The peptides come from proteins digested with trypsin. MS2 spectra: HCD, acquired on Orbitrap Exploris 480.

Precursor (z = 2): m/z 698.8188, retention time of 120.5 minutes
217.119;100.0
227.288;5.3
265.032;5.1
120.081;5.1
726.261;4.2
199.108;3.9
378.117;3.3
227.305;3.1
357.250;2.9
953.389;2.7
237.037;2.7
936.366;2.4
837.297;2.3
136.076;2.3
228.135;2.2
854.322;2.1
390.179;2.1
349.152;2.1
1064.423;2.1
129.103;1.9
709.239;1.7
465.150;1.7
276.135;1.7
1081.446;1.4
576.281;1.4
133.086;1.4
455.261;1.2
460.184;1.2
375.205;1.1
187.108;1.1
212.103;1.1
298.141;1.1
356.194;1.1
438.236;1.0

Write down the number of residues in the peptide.
13 amino acid residues.

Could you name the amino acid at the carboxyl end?
Threonine, i.e. T.

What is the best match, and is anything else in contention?
* DC[+45.9877]LSNFQVAGVPT - 99%

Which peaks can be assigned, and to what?
217.119 [y2], 265.032 [b2], 378.117 [b3], 465.150 [b4], 726.261 [b6], 854.322 [b7], 953.389 [b8], 1081.446 [b10], 199.108 [y2-H2O], 709.239 [b6-NH3], 837.297 [b7-NH3], 936.366 [b8-NH3], 1064.423 [b10-NH3], 237.037 [a2], 228.135 [internal QV], 276.135 [internal FQ], 349.152 [internal SNF], 356.194 [internal QVAG], 375.205 [internal FQV], 390.179 [internal NFQ], 120.081 [immonium F]

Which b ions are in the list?
b2, b3, b4, b6, b7, b8 and b10.

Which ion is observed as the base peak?
m/z 217.119 is labelled y2, which refers to the last 2 residues (PT), charge 1+.

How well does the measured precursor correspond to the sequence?
The theoretical m/z is 698.8154, which gives an error of +4.8 ppm.